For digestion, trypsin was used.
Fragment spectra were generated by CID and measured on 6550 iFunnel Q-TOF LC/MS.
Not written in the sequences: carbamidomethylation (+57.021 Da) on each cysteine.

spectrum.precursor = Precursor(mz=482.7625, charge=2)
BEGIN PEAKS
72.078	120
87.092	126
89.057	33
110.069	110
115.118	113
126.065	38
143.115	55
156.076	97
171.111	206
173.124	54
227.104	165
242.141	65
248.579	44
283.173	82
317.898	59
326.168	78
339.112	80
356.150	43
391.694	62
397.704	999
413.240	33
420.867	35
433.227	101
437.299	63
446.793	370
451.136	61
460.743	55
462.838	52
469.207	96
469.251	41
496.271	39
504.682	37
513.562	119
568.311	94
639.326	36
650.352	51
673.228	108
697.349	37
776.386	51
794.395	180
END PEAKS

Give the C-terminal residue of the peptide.
H (histidine).

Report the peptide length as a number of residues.
A total of 9 residues.

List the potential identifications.
VAPEVIAEH
Chance of being right: 99%

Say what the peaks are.
397.704 y7^2+; 171.111 b2; 794.395 y7; 72.078 V immonium; 110.069 H immonium; 433.227 y8^2+; 156.076 y1; 568.311 y5; 326.168 int(PEV); 143.115 a2; 776.386 y7-H2O; 356.150 y3; 496.271 b5; 697.349 y6; 639.326 int(PEVIAE); 413.240 int(EVIA)